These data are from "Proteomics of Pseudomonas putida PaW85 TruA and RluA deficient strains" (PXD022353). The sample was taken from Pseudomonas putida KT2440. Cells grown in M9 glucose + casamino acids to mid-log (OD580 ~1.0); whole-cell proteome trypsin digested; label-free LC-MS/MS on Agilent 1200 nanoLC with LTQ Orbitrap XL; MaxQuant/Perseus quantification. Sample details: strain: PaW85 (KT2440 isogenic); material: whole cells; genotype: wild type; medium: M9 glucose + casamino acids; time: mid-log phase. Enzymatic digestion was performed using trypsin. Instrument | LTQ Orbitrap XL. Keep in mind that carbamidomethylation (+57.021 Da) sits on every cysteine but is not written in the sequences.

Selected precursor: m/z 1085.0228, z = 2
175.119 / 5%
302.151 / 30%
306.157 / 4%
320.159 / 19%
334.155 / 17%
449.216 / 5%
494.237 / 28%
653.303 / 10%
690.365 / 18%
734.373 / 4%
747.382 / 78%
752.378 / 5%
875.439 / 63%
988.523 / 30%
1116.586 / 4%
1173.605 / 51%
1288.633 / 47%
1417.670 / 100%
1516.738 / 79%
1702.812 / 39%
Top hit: FATFWVEDGQIQGPVSTMR - secure, 99%
Modifications: none
Elemental formula: C98H145N25O29S
Calculated mass: 2168.0361 Da
Mass error: -2.3 ppm
Bond coverage: 14 of 18
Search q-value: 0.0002
Protein match: Metalloprotease TldD/E C-terminal domain-containing protein (PP_4950, Q88D77)
Organism: Pseudomonas putida
Residues the ladder does not order: F1-T3, P14-V15, S16-T17
Assignments: 175.119: y1+, 302.151: b3-H2O+, 306.157: y2+, 320.159: b3+, 334.155: internal FW, 449.216: b4-H2O+, 494.237: y4+, 653.303: b5+, 690.365: y6+, 734.373: b6-H2O+, 747.382: y7+, 752.378: b6+, 875.439: y8+, 988.523: y9+, 1116.586: y10+, 1173.605: y11+, 1288.633: y12+, 1417.670: y13+, 1516.738: y14+, 1702.812: y15+